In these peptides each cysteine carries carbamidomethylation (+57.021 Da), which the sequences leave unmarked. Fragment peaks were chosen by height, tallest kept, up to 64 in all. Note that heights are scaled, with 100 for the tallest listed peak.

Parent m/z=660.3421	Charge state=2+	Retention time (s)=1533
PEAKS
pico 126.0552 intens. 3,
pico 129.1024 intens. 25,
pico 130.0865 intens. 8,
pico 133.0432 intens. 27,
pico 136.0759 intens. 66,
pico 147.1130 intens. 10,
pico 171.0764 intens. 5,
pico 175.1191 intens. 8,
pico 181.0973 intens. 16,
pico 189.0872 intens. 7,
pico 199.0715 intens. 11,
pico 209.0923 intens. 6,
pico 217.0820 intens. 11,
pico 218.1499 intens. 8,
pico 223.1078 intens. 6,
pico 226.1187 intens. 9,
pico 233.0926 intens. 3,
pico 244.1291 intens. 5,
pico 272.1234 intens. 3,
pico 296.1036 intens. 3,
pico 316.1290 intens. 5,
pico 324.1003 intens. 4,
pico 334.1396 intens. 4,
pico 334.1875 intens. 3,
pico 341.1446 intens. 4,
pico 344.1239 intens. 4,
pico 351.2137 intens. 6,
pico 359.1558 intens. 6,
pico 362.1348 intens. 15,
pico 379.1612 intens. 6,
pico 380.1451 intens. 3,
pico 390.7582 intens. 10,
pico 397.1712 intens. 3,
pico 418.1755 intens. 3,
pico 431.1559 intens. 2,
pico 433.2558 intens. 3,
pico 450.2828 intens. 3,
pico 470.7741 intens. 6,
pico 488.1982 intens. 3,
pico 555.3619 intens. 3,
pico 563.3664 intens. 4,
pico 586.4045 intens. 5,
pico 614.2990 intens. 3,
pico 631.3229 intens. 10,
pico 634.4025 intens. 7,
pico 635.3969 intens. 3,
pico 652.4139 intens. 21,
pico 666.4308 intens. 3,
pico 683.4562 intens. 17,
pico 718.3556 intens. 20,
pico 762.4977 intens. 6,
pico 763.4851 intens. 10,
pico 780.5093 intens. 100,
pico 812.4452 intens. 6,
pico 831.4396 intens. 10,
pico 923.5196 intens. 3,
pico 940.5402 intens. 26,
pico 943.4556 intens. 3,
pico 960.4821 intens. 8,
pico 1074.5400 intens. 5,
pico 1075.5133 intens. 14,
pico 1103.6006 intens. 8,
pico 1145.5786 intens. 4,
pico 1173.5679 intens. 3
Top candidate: ESYCPPRVLAK (high)
Modified residues: only the fixed ones
Formula: C58H94N16O17S
Mass error: -0.5 ppm
Explained intensity: 65%
Order not fixed by the main ion series: E1-S2, R7-L9
Labelled peaks: 129.1024 -> y1-H2O; 130.0865 -> y1-NH3; 133.0432 -> Imm-C(cam); 136.0759 -> Imm-Y; 147.1130 -> y1; 189.0872 -> a2; 199.0715 -> b2-H2O; 217.0820 -> b2; 218.1499 -> y2; 324.1003 -> int. YC; 351.2137 -> int. PPR; 362.1348 -> b3-H2O; 380.1451 -> b3; 390.7582 -> y7++; 450.2828 -> int. PPRV; 470.7741 -> y8++; 563.3664 -> int. PPRVL; 586.4045 -> y5; 634.4025 -> int. PPRVLA; 666.4308 -> y6-NH3; 683.4562 -> y6; 763.4851 -> y7-NH3; 780.5093 -> y7; 923.5196 -> y8-NH3; 940.5402 -> y8; 1103.6006 -> y9; 1145.5786 -> a10; 1173.5679 -> b10

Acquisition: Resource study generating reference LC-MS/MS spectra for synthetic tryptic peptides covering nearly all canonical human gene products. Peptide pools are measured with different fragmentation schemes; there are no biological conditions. Conditions of this sample: run type: standard. Frag. method: HCD. Material: synthetic peptides.